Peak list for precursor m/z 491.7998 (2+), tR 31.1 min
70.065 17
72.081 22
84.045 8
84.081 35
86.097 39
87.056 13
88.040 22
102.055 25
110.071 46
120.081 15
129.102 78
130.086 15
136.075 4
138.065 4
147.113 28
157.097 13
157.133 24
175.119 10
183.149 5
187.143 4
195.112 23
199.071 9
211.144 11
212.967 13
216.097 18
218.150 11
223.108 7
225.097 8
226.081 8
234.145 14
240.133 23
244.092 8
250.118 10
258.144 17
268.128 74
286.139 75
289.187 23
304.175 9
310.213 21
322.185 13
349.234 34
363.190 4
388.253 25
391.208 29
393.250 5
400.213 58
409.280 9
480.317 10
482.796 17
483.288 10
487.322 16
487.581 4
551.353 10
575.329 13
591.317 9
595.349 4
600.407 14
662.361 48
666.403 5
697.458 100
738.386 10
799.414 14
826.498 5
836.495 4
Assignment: [Formyl]-KEPLVVAAK - 0.70; alternatively K[Formyl]EPLVVAAK - 0.15
Precursor neutral mass: 981.585 Da
Fragment annotation, assuming the first:
| m/z | ion |
|---|---|
| 147.113 | y(1) |
| 218.150 | y(2) |
| 289.187 | y(3) |
| 388.253 | y(4) |
| 487.322 | y(5) |
| 600.407 | y(6) |
| 697.458 | y(7) |
| 349.234 | y(7)(2+) |
| 826.498 | y(8) |
| 157.097 | b(1) |
| 286.139 | b(2) |
| 595.349 | b(5) |
| 836.495 | b(8) |
| 130.086 | y(1)-NH3 |
| 268.128 | b(2)-H2O |
| 129.102 | a(1) |
| 258.144 | a(2) |
| 482.796 | precursor-H2O(2+) |
| 483.288 | precursor-NH3(2+) |
| 183.149 | PL-CO internal |
| 211.144 | PL internal |
| 310.213 | PLV internal |
| 409.280 | PLVV internal |
| 480.317 | PLVVA internal |
| 551.353 | PLVVAA internal |
| 70.065 | immonium P |
| 72.081 | immonium V |
| 84.045 | immonium E-H2O |
| 84.081 | immonium K-NH3 |
| 86.097 | immonium L/I |
| 102.055 | immonium E |

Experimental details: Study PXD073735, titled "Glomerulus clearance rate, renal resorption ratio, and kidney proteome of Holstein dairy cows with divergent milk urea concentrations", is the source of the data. Sample: Bos taurus. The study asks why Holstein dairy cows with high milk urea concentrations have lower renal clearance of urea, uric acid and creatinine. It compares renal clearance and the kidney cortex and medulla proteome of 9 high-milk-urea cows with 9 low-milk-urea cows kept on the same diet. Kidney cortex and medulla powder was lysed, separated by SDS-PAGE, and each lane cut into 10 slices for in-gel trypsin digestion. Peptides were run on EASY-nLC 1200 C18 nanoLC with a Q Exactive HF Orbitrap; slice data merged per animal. Recorded for this sample: strain: German Holstein; material: kidney cortex and medulla; medium: total mixed ration, 15% crude protein. Protease: trypsin. Mass spectrometer: Q Exactive HF.